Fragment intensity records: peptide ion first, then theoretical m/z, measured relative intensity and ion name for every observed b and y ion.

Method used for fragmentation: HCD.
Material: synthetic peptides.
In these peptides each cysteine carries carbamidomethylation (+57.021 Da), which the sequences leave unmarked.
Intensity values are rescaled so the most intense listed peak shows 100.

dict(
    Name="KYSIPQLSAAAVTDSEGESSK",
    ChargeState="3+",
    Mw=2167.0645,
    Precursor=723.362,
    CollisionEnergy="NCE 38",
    peakList={147.113: (25, "y1"), 234.145: (26, "y2"), 292.166: (9, "b2"), 295.171: (3, "b5++"), 321.177: (71, "y3"), 359.200: (15, "b6++"), 379.198: (7, "b3"), 415.742: (12, "b7++"), 459.258: (9, "b8++"), 492.282: (69, "b4"), 494.777: (8, "b9++"), 507.241: (77, "y5"), 530.295: (6, "b10++"), 589.334: (10, "b5"), 636.284: (22, "y6"), 717.393: (49, "b6"), 723.316: (71, "y7"), 830.477: (10, "b7"), 838.342: (50, "y8"), 917.509: (8, "b8"), 939.390: (100, "y9"), 988.546: (20, "b9"), 1038.459: (29, "y10"), 1059.583: (16, "b10"), 1109.496: (15, "y11"), 1130.620: (23, "b11"), 1180.533: (7, "y12"), 1229.689: (3, "b12"), 1251.570: (5, "y13")}
)

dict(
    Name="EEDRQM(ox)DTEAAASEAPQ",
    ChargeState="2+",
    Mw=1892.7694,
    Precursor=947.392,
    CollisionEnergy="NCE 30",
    peakList={147.076: (7, "y1"), 244.129: (100, "y2"), 259.092: (1, "b2"), 315.166: (12, "y3"), 444.209: (1, "y4"), 511.198: (1, "b8++"), 530.221: (1, "b4"), 531.241: (1, "y5"), 575.719: (3, "b9++"), 611.238: (9, "b10++"), 646.757: (9, "b11++"), 658.279: (1, "b5"), 682.275: (4, "b12++"), 725.791: (2, "b13++"), 744.352: (1, "y8"), 790.312: (1, "b14++"), 805.315: (1, "b6"), 825.831: (1, "b15++"), 874.357: (1, "b16++"), 920.341: (3, "b7"), 1021.389: (1, "b8"), 1150.432: (3, "b9"), 1221.469: (4, "b10"), 1292.506: (5, "b11"), 1363.543: (6, "b12"), 1364.563: (2, "y13"), 1450.575: (1, "b13"), 1579.618: (6, "b14"), 1650.655: (12, "b15")}
)

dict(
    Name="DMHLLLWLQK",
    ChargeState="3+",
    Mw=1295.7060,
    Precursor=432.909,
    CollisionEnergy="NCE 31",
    peakList={147.113: (27, "y1"), 275.171: (28, "y2"), 287.671: (3, "y4++"), 384.134: (81, "b3"), 388.255: (58, "y3"), 497.218: (100, "b4"), 574.335: (78, "y4"), 610.302: (99, "b5"), 687.419: (16, "y5"), 723.386: (24, "b6")}
)

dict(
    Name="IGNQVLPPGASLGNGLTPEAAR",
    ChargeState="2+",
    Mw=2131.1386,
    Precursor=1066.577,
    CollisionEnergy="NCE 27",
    peakList={175.119: (2, "y1"), 246.156: (1, "y2"), 285.156: (3, "b3"), 317.193: (2, "y3"), 413.214: (9, "b4"), 512.283: (33, "b5"), 543.289: (11, "y5"), 625.367: (36, "b6"), 644.336: (3, "y6"), 705.870: (1, "y15++"), 722.420: (3, "b7"), 754.397: (66, "y16++"), 757.420: (1, "y7"), 810.939: (6, "y17++"), 814.442: (3, "y8"), 819.472: (1, "b8"), 876.494: (1, "b9"), 924.502: (1, "y19++"), 928.485: (1, "y9"), 947.531: (3, "b10"), 985.506: (3, "y10"), 1034.563: (1, "b11"), 1098.590: (2, "y11"), 1147.647: (1, "b12"), 1185.622: (5, "y12"), 1256.659: (1, "y13"), 1313.681: (3, "y14"), 1318.711: (1, "b14"), 1410.734: (8, "y15"), 1488.817: (1, "b16"), 1507.786: (100, "y16"), 1589.865: (1, "b17"), 1620.870: (13, "y17"), 1719.939: (2, "y18")}
)

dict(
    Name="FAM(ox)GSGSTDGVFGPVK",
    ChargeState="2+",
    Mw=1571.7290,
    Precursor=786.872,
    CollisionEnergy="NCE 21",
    peakList={147.113: (18, "y1"), 219.113: (14, "b2"), 343.234: (8, "y3"), 366.148: (36, "b3"), 400.255: (25, "y4"), 423.170: (14, "b4"), 510.202: (21, "b5"), 547.324: (27, "y5"), 654.255: (9, "b7"), 677.819: (100, "y14++"), 703.414: (14, "y7"), 713.338: (30, "y15++"), 818.441: (8, "y8"), 870.330: (8, "b9"), 919.488: (17, "y9"), 1006.520: (16, "y10"), 1063.542: (49, "y11"), 1150.574: (15, "y12"), 1173.488: (11, "b12"), 1207.595: (61, "y13")}
)

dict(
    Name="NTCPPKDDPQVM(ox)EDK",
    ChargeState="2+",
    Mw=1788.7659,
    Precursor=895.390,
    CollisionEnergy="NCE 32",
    peakList={147.113: (20, "y1"), 216.098: (36, "b2"), 262.140: (45, "y2"), 376.129: (53, "b3"), 391.182: (9, "y3"), 538.218: (37, "y4"), 659.303: (9, "y11++"), 707.830: (100, "y12++"), 787.845: (8, "y13++"), 862.398: (98, "y7"), 928.383: (65, "b8"), 977.424: (8, "y8"), 1025.436: (6, "b9"), 1153.494: (14, "b10"), 1317.599: (27, "y11"), 1414.652: (39, "y12")}
)

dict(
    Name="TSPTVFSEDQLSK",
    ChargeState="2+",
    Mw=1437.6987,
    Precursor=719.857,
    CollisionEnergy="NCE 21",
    peakList={147.113: (1, "y1"), 189.087: (4, "b2"), 234.145: (2, "y2"), 286.140: (1, "b3"), 347.229: (1, "y3"), 387.187: (2, "b4"), 475.287: (1, "y4"), 486.256: (5, "b5"), 526.767: (1, "y9++"), 577.290: (1, "y10++"), 590.314: (1, "y5"), 625.817: (100, "y11++"), 633.324: (2, "b6"), 669.333: (3, "y12++"), 719.357: (4, "y6"), 720.356: (34, "b7"), 806.389: (6, "y7"), 849.399: (1, "b8"), 953.457: (14, "y8"), 964.426: (1, "b9"), 1052.526: (2, "y9"), 1092.484: (1, "b10"), 1153.573: (1, "y10"), 1205.568: (1, "b11"), 1250.626: (3, "y11"), 1292.600: (1, "b12"), 1337.658: (1, "y12")}
)

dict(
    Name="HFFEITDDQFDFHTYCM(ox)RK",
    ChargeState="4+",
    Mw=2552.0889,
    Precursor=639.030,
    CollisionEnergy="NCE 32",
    peakList={147.113: (18, "y1"), 285.135: (46, "b2"), 388.192: (11, "b6++"), 432.203: (14, "b3"), 506.229: (6, "y7++"), 561.246: (100, "b4"), 579.763: (19, "y8++"), 610.280: (5, "y4"), 637.276: (14, "y9++"), 674.330: (54, "b5"), 710.810: (34, "y10++"), 773.343: (6, "y5"), 774.840: (15, "y11++"), 832.353: (24, "y12++"), 874.391: (16, "y6"), 889.867: (29, "y13++"), 890.884: (19, "b14++"), 940.391: (21, "y14++")}
)

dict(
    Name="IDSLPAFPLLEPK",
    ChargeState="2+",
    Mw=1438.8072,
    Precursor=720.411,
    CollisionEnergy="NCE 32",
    peakList={147.113: (1, "y1"), 229.118: (42, "b2"), 244.166: (16, "y2"), 316.150: (68, "b3"), 348.718: (1, "y6++"), 373.208: (3, "y3"), 422.252: (2, "y7++"), 429.234: (3, "b4"), 486.292: (5, "y4"), 506.297: (22, "y9++"), 562.839: (1, "y10++"), 597.324: (1, "b6"), 599.376: (1, "y5"), 696.429: (40, "y6"), 744.393: (1, "b7"), 841.445: (1, "b8"), 843.497: (15, "y7"), 914.535: (9, "y8"), 954.529: (1, "b9"), 1011.587: (100, "y9"), 1124.671: (2, "y10"), 1211.703: (5, "y11"), 1326.730: (3, "y12")}
)

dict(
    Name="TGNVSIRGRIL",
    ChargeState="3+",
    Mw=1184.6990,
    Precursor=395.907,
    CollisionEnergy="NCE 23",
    peakList={132.102: (1, "y1"), 159.076: (9, "b2"), 273.119: (2, "b3"), 307.708: (1, "y5++"), 364.250: (1, "y6++"), 372.188: (1, "b4"), 407.767: (12, "y7++"), 457.301: (17, "y8++"), 458.309: (1, "y4"), 514.322: (55, "y9++"), 542.833: (100, "y10++")}
)

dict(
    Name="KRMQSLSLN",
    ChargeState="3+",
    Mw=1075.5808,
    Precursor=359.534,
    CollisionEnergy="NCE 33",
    peakList={133.061: (100, "y1"), 272.655: (3, "b4++"), 285.203: (4, "b2"), 316.171: (9, "b5++"), 372.713: (9, "b6++"), 416.229: (12, "b7++"), 472.771: (3, "b8++"), 544.302: (10, "b4"), 631.334: (17, "b5"), 744.419: (8, "b6"), 831.451: (15, "b7")}
)

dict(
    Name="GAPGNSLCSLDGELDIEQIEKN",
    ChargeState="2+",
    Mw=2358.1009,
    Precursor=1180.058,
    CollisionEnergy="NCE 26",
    peakList={261.156: (5, "y2"), 390.198: (5, "y3"), 597.299: (8, "b7"), 631.341: (5, "y5"), 760.384: (13, "y6"), 873.468: (5, "y7"), 988.495: (6, "y8"), 1072.473: (6, "b11"), 1101.579: (5, "y9"), 1116.028: (100, "y20++"), 1287.643: (10, "y11"), 1402.670: (12, "y12"), 1602.786: (8, "y14"), 1875.900: (5, "y16")}
)

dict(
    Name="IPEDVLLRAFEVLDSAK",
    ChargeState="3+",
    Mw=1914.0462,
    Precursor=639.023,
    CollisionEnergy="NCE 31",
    peakList={147.113: (13, "y1"), 211.144: (21, "b2"), 305.182: (14, "y3"), 420.209: (6, "y4"), 568.309: (6, "y10++"), 681.393: (14, "y12++"), 730.927: (13, "y13++"), 788.441: (47, "y14++"), 852.962: (75, "y15++"), 901.488: (100, "y16++")}
)